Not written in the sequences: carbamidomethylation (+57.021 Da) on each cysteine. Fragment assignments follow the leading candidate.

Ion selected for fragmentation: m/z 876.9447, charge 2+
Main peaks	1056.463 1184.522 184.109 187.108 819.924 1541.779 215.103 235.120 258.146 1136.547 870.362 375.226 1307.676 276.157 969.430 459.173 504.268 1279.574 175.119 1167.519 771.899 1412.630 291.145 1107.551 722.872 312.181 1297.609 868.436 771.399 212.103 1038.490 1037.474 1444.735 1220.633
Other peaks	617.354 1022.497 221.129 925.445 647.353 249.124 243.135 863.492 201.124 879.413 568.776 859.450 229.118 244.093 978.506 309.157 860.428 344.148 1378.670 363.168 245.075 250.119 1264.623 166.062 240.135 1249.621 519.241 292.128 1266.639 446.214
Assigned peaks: y2 = 276.157, y3 = 375.226, y4 = 504.268, y5 = 617.354, y7 = 863.492, y8 = 978.506, y9 = 1107.551, y10 = 1220.633, y11 = 1307.676, y12 = 1444.735, y12++ = 722.872, y13 = 1541.779, y13++ = 771.399, y14++ = 819.924, b2 = 212.103, b3 = 309.157, b4 = 446.214, b9 = 1037.474, b9++ = 519.241, b10 = 1136.547, b10++ = 568.776, b11 = 1249.621, b12 = 1378.670, y2-H2O = 258.146, b3-H2O = 291.145, b3-NH3 = 292.128, a2 = 184.109, precursor-NH3++ = 868.436, int. SI = 201.124, int. EV = 229.118, int. PH = 235.120, int. IE = 243.135, int. ED = 245.075, y13++ 13C = 771.899
Call: NPPHSIEDFVIEVEK, secure, 99%
PTMs: none
Elemental formula: C79H121N19O26
Calculated monoisotopic mass: 1751.8730 Da
Precursor mass error: +1.0 ppm
Share of listed intensity explained: 51%
Bonds covered: 13 of 14
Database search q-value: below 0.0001
Protein: Salivary secreted ribonuclease (732881, Q1HQB1)
Observed mass: 1751.875 Da
Stretches of unproven order: E14-K15

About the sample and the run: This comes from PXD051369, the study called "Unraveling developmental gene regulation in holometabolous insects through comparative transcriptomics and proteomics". The sample under study is from Bombyx mori. Enzyme: trypsin. Spectra were acquired by HCD fragmentation; the instrument was Orbitrap Exploris 480.